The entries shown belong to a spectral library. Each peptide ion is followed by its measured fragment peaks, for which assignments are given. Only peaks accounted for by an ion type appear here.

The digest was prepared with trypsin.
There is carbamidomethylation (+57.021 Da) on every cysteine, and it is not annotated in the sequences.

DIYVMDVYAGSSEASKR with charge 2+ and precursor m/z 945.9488
> 136.075 33.1 immonium Y
> 201.122 25.8 a2
> 229.118 65.6 b2
> 392.181 73.8 b3
> 491.250 33.6 b4
> 821.406 27.3 y8
> 892.443 70.9 y9
> 1055.509 100.0 y10
> 1154.574 31.7 y11
> 1269.610 33.8 y12
> 1400.638 34.2 y13
Conf.: 0.99

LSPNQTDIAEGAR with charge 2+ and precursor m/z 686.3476
> 167.081 12.5 internal SP-H2O
> 173.128 11.2 a2
> 175.119 21.0 y1
> 184.108 10.7 internal PN-CO
> 185.092 5.2 internal SP
> 201.087 5.1 internal AE
> 201.123 7.7 b2
> 212.103 52.2 internal PN
> 229.129 7.1 y2-NH3
> 243.108 7.8 internal NQ
> 303.177 21.7 y3
> 314.170 3.2 internal IAE
> 340.161 28.9 internal PNQ
> 432.220 15.5 y4
> 441.207 5.6 internal PNQT
> 471.735 3.0 y9-H2O++
> 503.256 44.2 y5
> 528.757 6.5 y10-H2O++
> 556.233 12.2 internal PNQTD
> 577.282 16.3 y11-H2O++
> 577.774 29.9 y11-NH3++
> 586.287 100.0 y11++
> 616.340 36.2 y6
> 621.292 9.3 y12-NH3++
> 629.803 12.1 y12++
> 731.366 51.6 y7
> 832.414 87.7 y8
> 942.462 6.2 y9-H2O
> 943.445 11.6 y9-NH3
> 960.473 56.7 y9
> 1057.487 9.0 y10-NH3
> 1074.515 39.6 y10
> 1171.567 24.9 y11
Conf.: 0.99

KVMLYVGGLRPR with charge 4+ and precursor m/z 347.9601
> 136.075 81.0 immonium Y
> 175.119 8.2 y1
> 200.175 4.2 a2
> 272.172 6.6 y2
> 328.202 100.0 y6++
> 359.210 4.6 b3
> 369.225 6.6 y7-NH3++
> 377.737 81.4 y7++
> 411.245 6.6 y3-NH3
> 444.299 5.8 a4
> 459.268 31.1 y8++
> 472.293 8.1 b4
> 638.371 19.3 y6-NH3
Conf.: 0.99

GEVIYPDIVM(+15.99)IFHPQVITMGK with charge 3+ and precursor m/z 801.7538
> 110.071 8.9 immonium H
> 120.081 20.7 immonium F
> 129.102 19.6 y1-H2O
> 136.076 44.1 immonium Y
> 147.113 11.3 y1
> 159.076 18.9 a2
> 185.165 23.4 internal VI-CO
> 187.071 64.3 b2
> 187.144 6.7 internal IT-CO
> 201.123 8.4 internal EV-CO
> 204.134 24.8 y2
> 213.087 40.3 internal PD
> 213.159 11.4 internal VI
> 215.139 7.7 internal IT
> 229.118 7.4 internal EV
> 258.145 15.2 a3
> 286.139 100.0 b3
> 326.170 49.3 internal PDI
> 335.173 11.4 y3
> 371.228 11.2 a4
> 376.149 11.0 internal YPD
> 399.224 20.3 b4
> 425.238 19.4 internal PDIV
> 436.221 22.7 y4
> 489.233 10.3 internal IYPD
> 549.306 12.2 y5
> 758.902 12.8 y13++
> 815.443 8.5 y14++
> 873.484 51.9 y8
> 921.484 31.4 y16++
> 921.986 42.2 y16++ 13C
> 992.538 8.7 y9-H2O
> 1003.016 14.4 y17++
> 1010.544 21.0 y9
> 1173.606 30.7 y20++
> 1417.738 20.9 y12
> 1516.792 7.9 y13
> 1517.796 8.3 y13 13C
Conf.: 0.98

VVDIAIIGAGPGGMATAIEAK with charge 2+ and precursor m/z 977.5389
> 129.102 6.9 y1-H2O
> 147.113 7.1 y1
> 171.149 6.3 a2
> 185.128 8.0 internal IA
> 199.144 5.9 b2
> 201.123 12.3 y2-NH3
> 218.150 12.8 y2
> 229.118 6.4 internal DI
> 284.197 10.4 internal IIG
> 298.212 15.2 internal IAI
> 300.155 25.6 internal DIA
> 314.170 41.9 b3
> 328.186 9.2 internal VDI
> 329.180 11.7 y3-H2O
> 347.192 11.5 y3
> 385.207 13.0 internal AIEA
> 399.223 45.2 internal VDIA
> 399.259 12.5 a4
> 413.239 26.0 internal DIAI
> 427.253 21.2 b4
> 460.277 8.4 y4
> 470.296 9.9 a5
> 498.291 78.6 b5
> 531.312 13.7 y5
> 583.381 6.0 a6
> 611.375 45.4 b6
> 632.361 18.5 y6
> 703.397 16.5 y7
> 1045.532 59.7 y11
> 1102.554 75.0 y12
> 1173.591 23.6 y13
> 1230.612 100.0 y14
> 1343.697 50.7 y15
> 1456.790 11.6 y16
> 1527.810 8.9 y17
Conf.: 0.99

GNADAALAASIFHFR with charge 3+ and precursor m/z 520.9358
> 110.071 16.3 immonium H
> 115.087 10.0 internal AA-CO
> 120.081 72.5 immonium F
> 141.066 10.0 internal AS-H2O
> 143.081 10.2 internal AA
> 155.045 36.5 b2-NH3
> 157.133 38.7 internal AL-CO
> 159.076 13.0 internal AS
> 172.071 91.7 b2
> 173.128 16.6 internal SI-CO
> 175.119 40.8 y1
> 183.113 10.2 internal SI-H2O
> 185.128 42.4 internal AL
> 187.071 30.3 internal AD
> 201.123 15.6 internal SI
> 226.082 17.8 b3-NH3
> 243.108 15.6 b3
> 256.165 28.1 internal AAL
> 258.108 60.5 internal ADA
> 322.187 20.1 y2
> 327.202 11.0 internal AALA
> 329.144 20.5 internal ADAA
> 341.109 22.3 b4-NH3
> 360.201 10.4 y5++
> 371.192 14.5 internal DAAL
> 403.718 19.2 y6++
> 412.145 8.2 b5-NH3
> 439.237 14.7 y7++
> 459.245 32.6 y3
> 474.755 23.5 y8++
> 531.296 13.2 y9++
> 606.314 74.9 y4
> 719.398 30.3 y5
> 806.429 77.3 y6
> 877.466 91.6 y7
> 948.503 100.0 y8
> 1061.588 23.9 y9
Conf.: 0.99